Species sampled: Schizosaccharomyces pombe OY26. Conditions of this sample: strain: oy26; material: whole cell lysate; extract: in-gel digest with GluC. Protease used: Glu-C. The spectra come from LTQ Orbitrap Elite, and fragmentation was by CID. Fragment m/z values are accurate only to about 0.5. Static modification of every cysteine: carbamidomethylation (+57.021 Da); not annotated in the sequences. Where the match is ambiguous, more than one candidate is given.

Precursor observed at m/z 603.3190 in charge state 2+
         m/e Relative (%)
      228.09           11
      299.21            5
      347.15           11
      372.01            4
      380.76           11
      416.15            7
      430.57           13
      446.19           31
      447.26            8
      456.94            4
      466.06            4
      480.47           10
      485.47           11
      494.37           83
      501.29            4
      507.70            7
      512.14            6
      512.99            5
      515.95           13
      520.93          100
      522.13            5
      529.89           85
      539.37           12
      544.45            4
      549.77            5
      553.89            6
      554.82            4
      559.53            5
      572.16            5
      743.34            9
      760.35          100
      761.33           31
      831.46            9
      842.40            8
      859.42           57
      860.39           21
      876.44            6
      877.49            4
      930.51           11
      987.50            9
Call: KMRQTDVKAE
Match confidence: 99%
Next best: none
Modifications: none
Elemental formula: C49H88N16O17S
Error: +0.0 ppm
Intensity explained: 66%
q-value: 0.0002
Measured neutral mass: 1204.623 Da
Stretches of unproven order: M2-R3, Q4-D6
Marked peaks:
347.15 → y3
446.19 → y4
539.37 → y9^2+
416.15 → b3
760.35 → b6
380.76 → b6^2+
859.42 → b7
987.50 → b8
494.37 → b8^2+
529.89 → b9^2+
743.34 → b6-NH3
842.40 → b7-NH3
831.46 → a7
447.26 → y4 isotope
761.33 → b6 isotope
860.39 → b7 isotope